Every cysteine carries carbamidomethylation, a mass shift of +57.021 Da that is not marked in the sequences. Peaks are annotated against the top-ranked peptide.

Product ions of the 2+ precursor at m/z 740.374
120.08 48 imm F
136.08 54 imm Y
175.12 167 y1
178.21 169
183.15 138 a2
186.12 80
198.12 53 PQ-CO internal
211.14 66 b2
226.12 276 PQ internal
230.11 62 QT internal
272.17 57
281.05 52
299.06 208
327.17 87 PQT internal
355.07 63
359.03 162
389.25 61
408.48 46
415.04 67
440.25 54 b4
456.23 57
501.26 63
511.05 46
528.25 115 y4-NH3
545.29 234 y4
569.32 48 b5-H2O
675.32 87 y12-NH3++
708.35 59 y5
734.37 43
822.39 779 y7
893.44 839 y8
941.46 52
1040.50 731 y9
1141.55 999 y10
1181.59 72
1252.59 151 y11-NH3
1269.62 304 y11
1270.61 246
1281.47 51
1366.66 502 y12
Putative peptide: LPQTFAGGYPLCR
Match probability: 99%
Molecular formula: C67H102N18O18S | Theoretical neutral mass: 1478.7340 Da | Bond coverage: 9 of 12 | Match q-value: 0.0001 | Observed mass: 1478.733 Da | Stretches of unproven order: P10-C12

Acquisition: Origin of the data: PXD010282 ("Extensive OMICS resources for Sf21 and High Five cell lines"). The study's record names Spodoptera frugiperda and Trichoplusia ni. Sample details: strain: High Five; material: cells; extract: tryptic peptides, high pH reversed-phase prefractionated; method: MaxQuant Andromeda peak list, HCD FTMS. Digestion was done with trypsin. Fragments with a clear isotope pattern were recalculated as singly charged ions.